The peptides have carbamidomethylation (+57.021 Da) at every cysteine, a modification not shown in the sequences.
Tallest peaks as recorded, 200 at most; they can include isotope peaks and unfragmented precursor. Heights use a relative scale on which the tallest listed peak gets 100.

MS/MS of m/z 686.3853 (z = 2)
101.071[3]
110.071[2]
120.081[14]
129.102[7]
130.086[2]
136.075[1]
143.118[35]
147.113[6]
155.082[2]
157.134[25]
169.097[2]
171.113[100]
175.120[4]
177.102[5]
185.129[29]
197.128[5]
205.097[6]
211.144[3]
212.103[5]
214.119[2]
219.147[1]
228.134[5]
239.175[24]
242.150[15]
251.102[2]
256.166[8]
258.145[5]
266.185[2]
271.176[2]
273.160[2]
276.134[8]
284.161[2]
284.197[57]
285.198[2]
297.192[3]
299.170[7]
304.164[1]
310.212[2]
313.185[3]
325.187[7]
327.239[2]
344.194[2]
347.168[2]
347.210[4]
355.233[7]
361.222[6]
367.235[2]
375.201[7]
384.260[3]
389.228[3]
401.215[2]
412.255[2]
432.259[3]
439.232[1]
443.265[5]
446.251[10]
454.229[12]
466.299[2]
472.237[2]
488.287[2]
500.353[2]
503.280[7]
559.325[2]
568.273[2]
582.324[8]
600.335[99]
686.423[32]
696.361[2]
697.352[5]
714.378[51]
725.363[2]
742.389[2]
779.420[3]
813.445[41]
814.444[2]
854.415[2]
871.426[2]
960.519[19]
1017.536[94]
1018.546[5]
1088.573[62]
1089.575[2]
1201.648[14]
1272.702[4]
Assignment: VALAGFVNPGGLEK
Conf.: secure
Modifications: none; Formula: C63H102N16O18; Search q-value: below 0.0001; Observed mass: 1370.756 Da; Residues whose order the peaks leave open: G10-E13
Marked peaks: 120.081 is imm(F) | 129.102 is y1-H2O | 130.086 is y1-NH3 | 143.118 is a2 | 147.113 is y1 | 155.082 is internal PG | 157.134 is internal AL-CO | 171.113 is b2 | 177.102 is internal GF-CO | 185.129 is internal AL | 205.097 is internal GF | 212.103 is internal NP | 214.119 is internal VN | 228.134 is internal GGL | 242.150 is internal LAG | 256.166 is internal ALA | 258.145 is y2-H2O | 266.185 is b3-H2O | 276.134 is internal AGF | 284.197 is b3 | 285.198 is b3 iso1 | 304.164 is internal GFV | 313.185 is internal ALAG | 325.187 is internal PGGL | 327.239 is a4 | 355.233 is b4 | 375.201 is internal AGFV | 384.260 is a5 | 412.255 is b5 | 454.229 is internal PGGLE | 503.280 is y5 | 559.325 is b6 | 582.324 is y6-H2O | 600.335 is y6 | 696.361 is y7-H2O | 697.352 is y7-NH3 | 714.378 is y7 | 813.445 is y8 | 814.444 is y8 iso1 | 960.519 is y9 | 1017.536 is y10 | 1018.546 is y10 iso1 | 1088.573 is y11 | 1089.575 is y11 iso1 | 1201.648 is y12 | 1272.702 is y13

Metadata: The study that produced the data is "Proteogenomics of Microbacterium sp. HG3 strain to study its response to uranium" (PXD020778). organism=Microbacterium sp. Conditions of this sample: strain: HG3. The enzyme used for digestion was trypsin. Data were collected on Q Exactive HF.